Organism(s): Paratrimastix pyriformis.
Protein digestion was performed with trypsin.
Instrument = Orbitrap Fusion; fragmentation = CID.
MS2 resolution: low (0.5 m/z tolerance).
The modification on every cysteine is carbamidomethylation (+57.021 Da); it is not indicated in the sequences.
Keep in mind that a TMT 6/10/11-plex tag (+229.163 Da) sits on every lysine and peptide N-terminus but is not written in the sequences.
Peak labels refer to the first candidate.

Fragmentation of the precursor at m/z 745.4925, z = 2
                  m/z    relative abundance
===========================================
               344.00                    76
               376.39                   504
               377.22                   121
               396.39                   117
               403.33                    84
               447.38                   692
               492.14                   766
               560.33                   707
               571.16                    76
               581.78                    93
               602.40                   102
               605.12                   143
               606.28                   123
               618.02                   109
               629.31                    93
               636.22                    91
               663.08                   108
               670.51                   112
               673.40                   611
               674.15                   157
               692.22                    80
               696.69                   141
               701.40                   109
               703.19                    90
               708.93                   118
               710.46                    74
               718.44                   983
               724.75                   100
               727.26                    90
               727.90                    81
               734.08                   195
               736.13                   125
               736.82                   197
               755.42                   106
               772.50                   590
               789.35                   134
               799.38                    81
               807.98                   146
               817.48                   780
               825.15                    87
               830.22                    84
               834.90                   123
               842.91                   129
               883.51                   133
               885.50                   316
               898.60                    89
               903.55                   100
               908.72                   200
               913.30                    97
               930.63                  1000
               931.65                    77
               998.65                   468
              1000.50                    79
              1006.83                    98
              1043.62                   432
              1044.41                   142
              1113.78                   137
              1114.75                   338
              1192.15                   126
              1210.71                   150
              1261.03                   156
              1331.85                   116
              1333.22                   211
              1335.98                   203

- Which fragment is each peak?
  - 930.63: b6
- 718.44: b4
- 817.48: b5
- 492.14: b2
- 560.33: y3
- 447.38: y2
- 673.40: y4
- 772.50: y5
- 376.39: y1
- 998.65: y7
- 1043.62: b7
- 1114.75: b8
- 885.50: y6
- 605.12: b3
- 1113.78: y8
- 755.42: y5-NH3
- 799.38: b5-H2O
- 931.65: b6 M+1

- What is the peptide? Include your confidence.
  FDLLVLLAK (99%)